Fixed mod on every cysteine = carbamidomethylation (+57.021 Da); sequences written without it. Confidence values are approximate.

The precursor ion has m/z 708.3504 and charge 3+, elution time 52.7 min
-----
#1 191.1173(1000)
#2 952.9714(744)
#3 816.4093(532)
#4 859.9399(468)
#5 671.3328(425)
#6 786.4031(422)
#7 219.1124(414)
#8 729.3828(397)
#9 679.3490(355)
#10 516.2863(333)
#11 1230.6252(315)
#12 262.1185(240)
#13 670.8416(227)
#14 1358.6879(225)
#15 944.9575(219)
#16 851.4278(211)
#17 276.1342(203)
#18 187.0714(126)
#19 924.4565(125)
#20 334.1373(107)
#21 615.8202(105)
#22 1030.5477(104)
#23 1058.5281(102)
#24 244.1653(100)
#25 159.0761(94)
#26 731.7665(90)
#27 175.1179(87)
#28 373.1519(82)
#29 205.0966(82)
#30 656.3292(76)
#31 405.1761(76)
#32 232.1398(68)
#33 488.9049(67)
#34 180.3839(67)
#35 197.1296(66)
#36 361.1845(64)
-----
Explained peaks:
159.08	int GE-CO
175.12	y(1)+
187.07	int GE
191.12	a(2)+
205.10	int FG
219.11	b(2)+
232.14	y(2)+
262.12	int FN
276.13	b(3)+
334.14	int FGE
361.18	int FNV
405.18	b(4)+
516.29	y(5)+
615.82	y(10)++
670.84	y(11)-H2O++
671.33	y(11)-NH3++
679.35	y(6)+
729.38	y(12)++
786.40	y(13)++
816.41	y(7)+
851.43	y(14)-NH3++
859.94	y(14)++
924.46	y(15)++
952.97	y(16)++
1230.63	y(10)+
1358.69	y(11)+
Sequences that fit:
1. AFGEFNVQTAK[+114.0429]HYGNLGR, probability 99%
Molecular formula: C94H139N29O28
Theoretical neutral mass: 2122.0344 Da
Mass error: -2.4 ppm
Intensity explained: 88%
Bond coverage: 12 of 17
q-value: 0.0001
Observed mass: 2122.029 Da

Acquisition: The sample was taken from Mus musculus. Sample details: material: macrophages; treatment: lipopolysaccharide; extract: K-ε-GG ubiquitin remnant peptide enrichment. Protease for the digest: trypsin. Fragment spectra were generated by HCD and measured on Q Exactive.